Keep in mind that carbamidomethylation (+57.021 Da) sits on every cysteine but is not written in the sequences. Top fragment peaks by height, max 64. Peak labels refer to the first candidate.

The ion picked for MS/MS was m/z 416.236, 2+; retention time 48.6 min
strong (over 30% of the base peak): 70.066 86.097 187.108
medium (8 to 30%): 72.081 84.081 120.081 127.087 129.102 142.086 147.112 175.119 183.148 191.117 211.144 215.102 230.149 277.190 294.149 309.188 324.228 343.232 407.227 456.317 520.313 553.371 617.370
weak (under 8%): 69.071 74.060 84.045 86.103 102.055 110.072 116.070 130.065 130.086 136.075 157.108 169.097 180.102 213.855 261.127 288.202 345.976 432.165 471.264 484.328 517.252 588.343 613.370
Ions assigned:
| m/z | ion |
|---|---|
| 147.112 | y1 +K |
| 294.149 | y2 +M[Oxidation] |
| 407.227 | y3 +L |
| 520.313 | y4 +L |
| 617.370 | y5 +P |
| 309.188 | y5++ |
| 215.102 | b2 +DV |
| 129.102 | y1-H2O |
| 130.086 | y1-NH3 |
| 230.149 | y2-CH4SO |
| 343.232 | y3-CH4SO |
| 456.317 | y4-CH4SO |
| 553.371 | y5-CH4SO |
| 277.190 | y5-CH4SO++ |
| 187.108 | a2 |
| 183.148 | internal PL-CO |
| 211.144 | internal PL |
| 261.127 | internal LM[Oxidation] |
| 324.228 | internal PLL |
| 471.264 | internal PLLM[Oxidation] |
| 70.066 | immonium P |
| 72.081 | immonium V |
| 84.081 | immonium K-NH3 |
| 86.097 | immonium L/I |
Candidate: DVPLLM[Oxidation]K [fairly high]; alternatively DVPIIM[Oxidation]K [very low]
I/L variants: identical fragment masses.
Formula: C37H66N8O11S
Calculated monoisotopic mass: 830.4572 Da
Bonds covered: 5 of 6
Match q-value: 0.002
Stretches of unproven order: D1-V2

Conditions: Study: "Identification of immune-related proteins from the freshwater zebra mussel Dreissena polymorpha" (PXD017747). Organism of origin: Dreissena polymorpha. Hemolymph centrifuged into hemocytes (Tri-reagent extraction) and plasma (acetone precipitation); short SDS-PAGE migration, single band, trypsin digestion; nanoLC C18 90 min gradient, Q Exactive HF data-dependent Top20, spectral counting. The proteins had been digested by trypsin. The instrument used was Q Exactive HF.